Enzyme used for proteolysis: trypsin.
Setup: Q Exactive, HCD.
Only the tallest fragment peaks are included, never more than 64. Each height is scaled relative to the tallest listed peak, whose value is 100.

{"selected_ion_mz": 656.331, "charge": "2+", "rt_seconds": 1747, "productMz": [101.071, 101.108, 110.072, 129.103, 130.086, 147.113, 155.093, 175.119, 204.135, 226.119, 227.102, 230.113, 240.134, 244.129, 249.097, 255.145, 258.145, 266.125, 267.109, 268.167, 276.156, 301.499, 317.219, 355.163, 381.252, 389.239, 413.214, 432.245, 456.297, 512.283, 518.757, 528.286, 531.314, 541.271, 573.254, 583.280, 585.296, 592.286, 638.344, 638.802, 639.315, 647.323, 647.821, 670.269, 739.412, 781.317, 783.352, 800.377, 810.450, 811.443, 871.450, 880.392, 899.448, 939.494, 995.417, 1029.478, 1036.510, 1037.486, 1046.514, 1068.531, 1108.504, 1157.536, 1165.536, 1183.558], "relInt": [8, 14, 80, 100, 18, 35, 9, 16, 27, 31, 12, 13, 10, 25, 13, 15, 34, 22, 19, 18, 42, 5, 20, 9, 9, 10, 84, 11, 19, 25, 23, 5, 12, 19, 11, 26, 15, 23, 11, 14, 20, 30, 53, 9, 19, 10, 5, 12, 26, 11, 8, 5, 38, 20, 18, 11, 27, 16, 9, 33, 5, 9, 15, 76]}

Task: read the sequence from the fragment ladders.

Charge 2+ and m/z 656.331 put the neutral mass of the precursor at 1310.647 Da.

y series from the C-terminal end, starting value H2O + H+ (19.018):
y1 147.113: +128.095 = K
y2 276.156: +129.043 = E
y3 413.214: +137.058 = H
y4 512.283: +99.069 = V
y6 739.412: +227.129 = possibly A + R, or L/I + N, or Q + V (order not shown)
y7 810.450: +71.038 = A
y8 939.494: +129.044 = E
y9 1068.531: +129.037 = E
y10 1183.558: +115.027 = D
End of the y ladder to MH+: 128.10 = K

Series: b; read from: N-terminus; start: a proton (1.007):
b2 244.129: +243.122 = possibly D + K, or R + S (order not shown)
b ion 573.254: +329.125 = a gap of unknown composition
b ion 800.377: +227.123 = possibly A + R, or L/I + N, or Q + V (order not shown)
b ion 899.448: +99.071 = V
b ion 1036.510: +137.062 = H
b ion 1165.536: +129.026 = E
MH+ minus water minus the last b ion: 128.11 = K

These singly charged ions give only part of the sequence: KDEEA<227.123>VHEK.

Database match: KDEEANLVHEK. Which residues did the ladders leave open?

The gap of 227.123 is NL, calculated 227.127.
Whole peptide: calculated 1310.647 Da, measured 1310.647.

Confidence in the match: very strong
Fragment ions:
* 147.113 = y1
* 276.156 = y2
* 413.214 = y3
* 512.283 = y4
* 739.412 = y6
* 810.450 = y7
* 939.494 = y8
* 1068.531 = y9
* 1183.558 = y10
* 592.286 = y10 2+
* 244.129 = b2
* 573.254 = b5
* 800.377 = b7
* 899.448 = b8
* 1036.510 = b9
* 518.757 = b9 2+
* 1165.536 = b10
* 583.280 = b10 2+
* 129.103 = y1-H2O
* 130.086 = y1-NH3
* 258.145 = y2-H2O
* 226.119 = b2-H2O
* 227.102 = b2-NH3
* 355.163 = b3-H2O
* 670.269 = b6-NH3
* 783.352 = b7-NH3
* 101.108 = a1
* 871.450 = a8
* 647.323 = parent-H2O 2+
* 647.821 = parent-NH3 2+
* 249.097 = int(HE-H2O)
* 267.109 = int(HE)
* 110.072 = immonium H